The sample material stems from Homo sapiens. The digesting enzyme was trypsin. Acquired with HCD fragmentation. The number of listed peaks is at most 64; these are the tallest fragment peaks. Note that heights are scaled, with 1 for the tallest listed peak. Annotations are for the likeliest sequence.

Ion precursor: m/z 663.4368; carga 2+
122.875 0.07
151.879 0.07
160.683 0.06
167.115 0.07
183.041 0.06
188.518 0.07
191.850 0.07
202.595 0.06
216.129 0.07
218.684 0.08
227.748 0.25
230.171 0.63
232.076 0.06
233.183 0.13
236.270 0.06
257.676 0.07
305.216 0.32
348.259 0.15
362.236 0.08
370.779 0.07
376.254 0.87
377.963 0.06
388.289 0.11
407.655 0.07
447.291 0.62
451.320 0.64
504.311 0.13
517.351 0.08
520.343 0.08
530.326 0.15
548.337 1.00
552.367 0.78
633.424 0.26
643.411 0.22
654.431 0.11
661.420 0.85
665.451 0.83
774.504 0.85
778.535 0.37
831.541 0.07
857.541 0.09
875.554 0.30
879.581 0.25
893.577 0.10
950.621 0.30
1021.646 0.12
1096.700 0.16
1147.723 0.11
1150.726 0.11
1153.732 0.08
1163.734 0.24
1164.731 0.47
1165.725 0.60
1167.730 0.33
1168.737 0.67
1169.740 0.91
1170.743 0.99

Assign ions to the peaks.
y1 = 451.32 | y2 = 552.37 | y3 = 665.45 | y4 = 778.54 | y5 = 879.58 | y6 = 950.62 | b1 = 376.25 | b2 = 447.29 | b3 = 548.34 | b4 = 661.42 | b5 = 774.50 | b6 = 875.55 | b3-H2O = 530.33 | b4-H2O = 643.41 | b6-H2O = 857.54 | a1 = 348.26 | a3 = 520.34 | a4 = 633.42 | precursor-H2O++ = 654.43 | tag ion = 305.22

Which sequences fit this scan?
{"(tmtpro)-AATILTK(tmtpro)": 0.99}

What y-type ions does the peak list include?
y1, y2, y3, y4, y5 and y6.

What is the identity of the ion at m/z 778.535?
m/z 778.535 is labelled y4, which refers to the last 4 residues (ILTK), charge 1+.

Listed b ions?
b1, b2, b3, b4, b5 and b6.

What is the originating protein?
Condensin complex subunit 2 (NCAPH, Q15003), residues 489 to 495.